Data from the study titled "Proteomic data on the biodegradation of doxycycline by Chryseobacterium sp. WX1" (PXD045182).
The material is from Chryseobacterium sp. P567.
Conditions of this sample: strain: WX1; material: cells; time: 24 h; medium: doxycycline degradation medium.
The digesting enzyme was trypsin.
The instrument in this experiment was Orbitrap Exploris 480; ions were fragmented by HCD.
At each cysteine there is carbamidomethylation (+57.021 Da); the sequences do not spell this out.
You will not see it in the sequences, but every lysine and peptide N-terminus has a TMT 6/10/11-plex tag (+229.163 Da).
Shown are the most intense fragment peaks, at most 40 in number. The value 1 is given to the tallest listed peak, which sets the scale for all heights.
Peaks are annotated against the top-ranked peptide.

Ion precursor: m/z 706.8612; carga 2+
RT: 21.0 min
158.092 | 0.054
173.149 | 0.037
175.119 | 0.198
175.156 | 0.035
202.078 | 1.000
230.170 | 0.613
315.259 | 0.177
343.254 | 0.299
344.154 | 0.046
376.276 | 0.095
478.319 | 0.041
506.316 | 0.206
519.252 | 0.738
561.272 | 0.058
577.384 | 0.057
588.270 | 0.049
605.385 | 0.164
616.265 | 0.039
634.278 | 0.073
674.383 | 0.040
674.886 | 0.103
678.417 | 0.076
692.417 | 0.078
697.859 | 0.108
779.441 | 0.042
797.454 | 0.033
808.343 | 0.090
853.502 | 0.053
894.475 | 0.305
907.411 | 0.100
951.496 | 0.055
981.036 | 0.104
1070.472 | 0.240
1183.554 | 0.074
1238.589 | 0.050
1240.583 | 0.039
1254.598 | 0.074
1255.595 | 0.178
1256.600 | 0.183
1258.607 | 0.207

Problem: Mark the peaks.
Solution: 175.119 [y(1) +R]; 519.252 [y(5)]; 634.278 [y(6) +N(deam)]; 808.343 [y(8) +SS]; 907.411 [y(9) +V]; 1070.472 [y(10) +Y]; 343.254 [b(1) +I]; 506.316 [b(2) +Y]; 605.385 [b(3) +V]; 692.417 [b(4) +S]; 779.441 [b(5) +S]; 894.475 [b(6) +N(deam)]; 951.496 [b(7) +G]; 158.092 [y(1)-17]; 344.154 [y(3)-17]; 616.265 [y(6)-18]; 315.259 [a(1)]; 478.319 [a(2)]; 697.859 [precursor-18^2]; 230.170 [tag ion]

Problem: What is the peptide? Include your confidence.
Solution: IYVSSN(deam)GTGER [near certain, 99%]

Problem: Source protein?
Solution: Uncharacterized protein (EU348_20175, A0A411DSN5, Chryseobacterium indologenes), residues 96 to 106.

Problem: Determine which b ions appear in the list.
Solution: b1, b2, b3, b4, b5, b6 and b7.

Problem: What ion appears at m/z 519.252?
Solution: For m/z 519.252, the assignment is y(5): the last 5 residues (GTGER), charge 1+.